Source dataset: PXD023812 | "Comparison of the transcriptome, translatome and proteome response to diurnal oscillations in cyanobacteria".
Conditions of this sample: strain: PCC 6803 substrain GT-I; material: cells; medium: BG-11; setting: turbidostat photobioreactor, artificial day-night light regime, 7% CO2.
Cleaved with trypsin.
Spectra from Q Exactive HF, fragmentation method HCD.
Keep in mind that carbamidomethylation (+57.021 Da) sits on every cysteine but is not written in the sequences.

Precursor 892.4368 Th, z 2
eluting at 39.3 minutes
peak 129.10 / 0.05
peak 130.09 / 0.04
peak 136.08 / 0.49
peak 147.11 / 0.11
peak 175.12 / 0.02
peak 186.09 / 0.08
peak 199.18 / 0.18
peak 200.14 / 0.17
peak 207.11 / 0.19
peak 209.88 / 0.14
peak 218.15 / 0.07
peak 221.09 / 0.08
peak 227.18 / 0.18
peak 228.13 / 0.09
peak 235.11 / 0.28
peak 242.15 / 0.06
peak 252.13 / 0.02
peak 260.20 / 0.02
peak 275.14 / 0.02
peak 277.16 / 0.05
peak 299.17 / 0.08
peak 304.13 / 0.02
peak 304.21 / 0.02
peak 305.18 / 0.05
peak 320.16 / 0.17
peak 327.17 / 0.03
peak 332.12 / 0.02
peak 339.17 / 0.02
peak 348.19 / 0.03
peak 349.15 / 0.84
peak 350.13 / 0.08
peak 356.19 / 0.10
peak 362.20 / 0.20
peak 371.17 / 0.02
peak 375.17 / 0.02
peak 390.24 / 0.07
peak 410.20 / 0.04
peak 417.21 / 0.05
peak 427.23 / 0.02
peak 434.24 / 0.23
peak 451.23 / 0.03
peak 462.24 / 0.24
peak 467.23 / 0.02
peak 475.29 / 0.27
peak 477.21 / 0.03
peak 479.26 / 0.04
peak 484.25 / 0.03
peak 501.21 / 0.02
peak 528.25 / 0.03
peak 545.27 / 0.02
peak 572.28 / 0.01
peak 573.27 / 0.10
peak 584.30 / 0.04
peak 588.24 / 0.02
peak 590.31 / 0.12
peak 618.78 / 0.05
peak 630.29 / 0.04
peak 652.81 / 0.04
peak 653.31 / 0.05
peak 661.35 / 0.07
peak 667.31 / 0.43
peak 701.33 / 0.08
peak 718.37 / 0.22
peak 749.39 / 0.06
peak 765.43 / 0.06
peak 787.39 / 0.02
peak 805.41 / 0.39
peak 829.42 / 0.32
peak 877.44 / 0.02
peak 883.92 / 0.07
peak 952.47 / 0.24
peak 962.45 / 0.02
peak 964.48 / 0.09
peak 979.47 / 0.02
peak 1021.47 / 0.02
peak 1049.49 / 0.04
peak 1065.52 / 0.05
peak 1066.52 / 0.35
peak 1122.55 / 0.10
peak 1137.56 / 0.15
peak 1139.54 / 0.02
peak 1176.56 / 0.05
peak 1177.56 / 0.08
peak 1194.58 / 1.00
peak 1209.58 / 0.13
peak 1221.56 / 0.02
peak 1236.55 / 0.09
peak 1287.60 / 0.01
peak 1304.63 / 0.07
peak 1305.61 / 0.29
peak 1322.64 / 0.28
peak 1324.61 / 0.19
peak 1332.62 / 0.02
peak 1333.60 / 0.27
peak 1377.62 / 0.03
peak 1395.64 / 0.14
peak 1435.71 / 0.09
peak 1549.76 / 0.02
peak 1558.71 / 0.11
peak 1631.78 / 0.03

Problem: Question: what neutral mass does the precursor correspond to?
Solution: The calculation (m/z − 1.00728) × 2 returns 1782.859 Da.

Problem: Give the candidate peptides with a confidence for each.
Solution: YANLQGANFSGADLGSAK, probability 0.99

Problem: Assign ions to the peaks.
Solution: y1-H2O (129.10), y1-NH3 (130.09), imm(Y) (136.08), y1 (147.11), internal-AN (186.09), y2-H2O (200.14), a2 (207.11), y2 (218.15), internal-NL (228.13), b2 (235.11), internal-LQ (242.15), internal-ANL (299.17), y3 (305.18), b3-NH3 (332.12), b3 (349.15), internal-NLQ (356.19), y4 (362.20), internal-QGAN (371.17), internal-ANLQ (427.23), a4 (434.24), b4 (462.24), y5 (475.29), b5-H2O (572.28), b5-NH3 (573.27), y6 (590.31), b6-NH3 (630.29), y14-H2O^2 (652.81), y14-H2O^2 iso1 (653.31), y7 (661.35), b7-NH3 (701.33), y8 (718.37), y9-H2O (787.39), y9 (805.41), p-NH3^2 (883.92), y10 (952.47), b9 (979.47), y11-NH3 (1049.49), y11 (1066.52), y12 (1137.56), y13-NH3 (1177.56), y14-H2O (1304.63), y14-NH3 (1305.61), y14 (1322.64), y15 (1435.71), y16 (1549.76)
Probably mixed in: ILYADSGTSQTQEMLK, charge 2, m/z 892.94; its peaks: b2 (227.18), y2 (260.20), b3 (390.24), y6 (749.39), y7 (877.44), y8 (964.48), y9 (1065.52), y10 (1122.55), y11 (1209.58), y12 (1324.61), y13 (1395.64), y14 (1558.71)